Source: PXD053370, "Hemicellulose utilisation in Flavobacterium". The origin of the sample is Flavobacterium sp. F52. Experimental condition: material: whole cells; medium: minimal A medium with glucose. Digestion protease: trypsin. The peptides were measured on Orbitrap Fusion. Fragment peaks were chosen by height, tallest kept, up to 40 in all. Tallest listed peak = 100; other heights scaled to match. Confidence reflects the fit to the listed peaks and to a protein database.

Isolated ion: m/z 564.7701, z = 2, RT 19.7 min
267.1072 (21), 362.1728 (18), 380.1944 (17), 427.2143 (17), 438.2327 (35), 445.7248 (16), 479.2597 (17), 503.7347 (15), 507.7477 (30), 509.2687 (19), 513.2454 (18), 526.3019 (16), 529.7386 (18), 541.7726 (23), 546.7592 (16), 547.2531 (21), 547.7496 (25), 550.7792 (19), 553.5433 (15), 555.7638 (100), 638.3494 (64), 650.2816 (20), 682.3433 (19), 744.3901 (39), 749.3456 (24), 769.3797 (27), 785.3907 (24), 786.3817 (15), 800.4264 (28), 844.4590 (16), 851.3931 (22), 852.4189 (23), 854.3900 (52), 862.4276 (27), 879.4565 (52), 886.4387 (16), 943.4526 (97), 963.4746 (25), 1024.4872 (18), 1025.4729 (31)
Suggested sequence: NAGTM[Oxidation]SLSGFK - 99%
Elemental formula: C47H77N13O17S
Precursor mass error: -2.2 ppm
Backbone bonds with an ion: 6 of 10
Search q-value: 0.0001
Fragment assignments:
438.2327 → y4
638.3494 → y6
785.3907 → y7
886.4387 → y8
943.4526 → y9
507.7477 → y10^2+
879.4565 → y9-CH4SO
555.7638 → precursor-H2O^2+